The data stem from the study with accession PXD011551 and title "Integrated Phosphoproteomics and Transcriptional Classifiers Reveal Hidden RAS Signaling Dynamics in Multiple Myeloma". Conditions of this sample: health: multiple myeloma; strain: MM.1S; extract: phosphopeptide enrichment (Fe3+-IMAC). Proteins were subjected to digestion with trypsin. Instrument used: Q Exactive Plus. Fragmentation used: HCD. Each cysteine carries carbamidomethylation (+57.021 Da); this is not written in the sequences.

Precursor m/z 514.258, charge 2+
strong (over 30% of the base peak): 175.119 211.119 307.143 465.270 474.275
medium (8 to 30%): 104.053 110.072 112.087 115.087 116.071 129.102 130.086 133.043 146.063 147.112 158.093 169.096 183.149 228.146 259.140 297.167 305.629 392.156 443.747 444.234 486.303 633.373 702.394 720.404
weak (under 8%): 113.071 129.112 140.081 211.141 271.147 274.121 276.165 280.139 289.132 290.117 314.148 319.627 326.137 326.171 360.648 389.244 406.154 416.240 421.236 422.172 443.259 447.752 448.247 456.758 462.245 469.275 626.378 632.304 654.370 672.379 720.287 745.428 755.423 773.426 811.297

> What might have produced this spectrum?
ARS(+79.97)FPLTR
ID confidence: 99%

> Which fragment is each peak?
112.087 (immonium R-17) | 129.112 (immonium R) | 158.093 (y1-17) | 175.119 (y1) | 211.119 (b2-17) | 228.146 (b2) | 259.140 (y2-17) | 271.147 (b5-98^2+) | 276.165 (y2) | 297.167 (b3-98) | 389.244 (y3) | 444.234 (b4-98) | 465.270 (precursor-98^2+) | 469.275 (y4-17) | 486.303 (y4) | 633.373 (y5) | 654.370 (b6-98) | 702.394 (y6-98) | 755.423 (b7-98)

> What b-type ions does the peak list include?
b2.

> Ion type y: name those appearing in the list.
y1, y2, y3, y4 and y5.